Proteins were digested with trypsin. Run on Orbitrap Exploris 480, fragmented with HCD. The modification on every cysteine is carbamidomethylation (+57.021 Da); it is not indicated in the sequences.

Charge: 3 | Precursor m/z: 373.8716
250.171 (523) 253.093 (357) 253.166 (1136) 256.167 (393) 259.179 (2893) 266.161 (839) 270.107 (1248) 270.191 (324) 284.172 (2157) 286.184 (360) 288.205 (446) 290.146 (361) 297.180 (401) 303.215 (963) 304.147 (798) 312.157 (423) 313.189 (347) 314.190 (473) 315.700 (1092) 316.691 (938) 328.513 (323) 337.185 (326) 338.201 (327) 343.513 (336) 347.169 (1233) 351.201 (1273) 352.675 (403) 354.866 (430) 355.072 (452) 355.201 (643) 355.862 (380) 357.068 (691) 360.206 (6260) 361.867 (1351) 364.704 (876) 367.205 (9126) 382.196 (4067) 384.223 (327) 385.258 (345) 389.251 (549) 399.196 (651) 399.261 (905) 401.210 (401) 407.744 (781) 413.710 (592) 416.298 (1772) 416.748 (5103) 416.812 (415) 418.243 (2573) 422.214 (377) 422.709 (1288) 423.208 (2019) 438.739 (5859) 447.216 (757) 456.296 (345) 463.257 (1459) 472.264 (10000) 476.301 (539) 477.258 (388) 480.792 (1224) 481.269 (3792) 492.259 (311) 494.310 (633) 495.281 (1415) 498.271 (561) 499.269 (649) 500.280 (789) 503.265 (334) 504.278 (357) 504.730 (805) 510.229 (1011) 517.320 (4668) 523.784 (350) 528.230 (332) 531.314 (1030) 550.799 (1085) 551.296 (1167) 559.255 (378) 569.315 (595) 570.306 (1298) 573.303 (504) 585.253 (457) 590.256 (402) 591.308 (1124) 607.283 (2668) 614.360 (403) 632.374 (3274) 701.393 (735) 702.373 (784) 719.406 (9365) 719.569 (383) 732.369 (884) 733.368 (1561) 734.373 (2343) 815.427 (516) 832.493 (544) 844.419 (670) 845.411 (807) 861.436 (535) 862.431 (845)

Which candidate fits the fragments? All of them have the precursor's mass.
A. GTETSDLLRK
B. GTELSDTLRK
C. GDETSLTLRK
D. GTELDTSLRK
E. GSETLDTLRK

Best fit: B

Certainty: firm
Ion assignments:
y2: 303.215
y3: 416.298
y4^2: 259.179
y5: 632.374
y5^2: 316.691
y6: 719.406
y6^2: 360.206
y7: 832.493
y7^2: 416.748
y8^2: 481.269
y9^3: 354.866
y2-NH3: 286.184
y4-H2O^2: 250.171
y5-H2O: 614.360
y6-H2O: 701.393
y6-NH3: 702.373
y6-H2O^2: 351.201
y7-H2O^2: 407.744
y8-H2O^2: 472.264
b3-H2O: 270.107
b6-H2O: 585.253
Likely co-fragmented peptide: AAIQYAVDHK, charge 3, m/z 372.53; its peaks: b3 256.167, y2 284.172, b4 384.223, y3 399.196, y4 498.271, y6 732.369